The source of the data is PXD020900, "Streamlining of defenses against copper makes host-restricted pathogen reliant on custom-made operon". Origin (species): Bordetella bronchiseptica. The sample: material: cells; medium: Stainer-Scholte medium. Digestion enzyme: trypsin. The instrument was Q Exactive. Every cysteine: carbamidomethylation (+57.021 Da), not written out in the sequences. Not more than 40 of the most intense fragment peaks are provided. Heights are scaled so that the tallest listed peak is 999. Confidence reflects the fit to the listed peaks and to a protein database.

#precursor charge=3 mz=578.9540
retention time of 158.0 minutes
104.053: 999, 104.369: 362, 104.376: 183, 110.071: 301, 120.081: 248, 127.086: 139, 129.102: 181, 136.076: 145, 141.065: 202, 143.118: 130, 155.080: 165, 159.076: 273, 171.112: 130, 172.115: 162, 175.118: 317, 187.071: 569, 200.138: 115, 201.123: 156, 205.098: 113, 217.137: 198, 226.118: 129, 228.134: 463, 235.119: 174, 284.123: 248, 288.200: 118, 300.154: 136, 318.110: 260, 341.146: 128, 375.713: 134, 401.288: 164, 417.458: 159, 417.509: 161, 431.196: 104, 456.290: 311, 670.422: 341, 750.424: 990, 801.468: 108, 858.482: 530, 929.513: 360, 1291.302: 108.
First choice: GEMIVDGPADPHDILR (90%)
PTMs: none
Theoretical neutral mass: 1733.8407 Da
Error: -0.3 ppm
Intensity explained: 51%
Cleavages seen: 7 of 15
Protein: DNA-directed RNA polymerase subunit beta' (rpoC, Q7WRD8)
Neutral mass: 1733.840 Da
Order not shown by the fragments: G1-E2, V5-D10, P11-D13
Identified fragments:
| m/z | ion |
|---|---|
| 104.053 | immonium M |
| 750.424 | y(6) |
| 187.071 | b(2) |
| 175.118 | y(1) |
| 110.071 | immonium H |
| 159.076 | a(2) |
| 318.110 | b(3) |
| 284.123 | int PAD |
| 235.119 | int PH |
| 155.080 | int GP |
| 401.288 | y(3) |
| 127.086 | int GP-CO |
| 375.713 | y(6)++ |
| 226.118 | int GPA |
| 341.146 | int DGPA |
| 288.200 | y(2) |
| 431.196 | b(4) |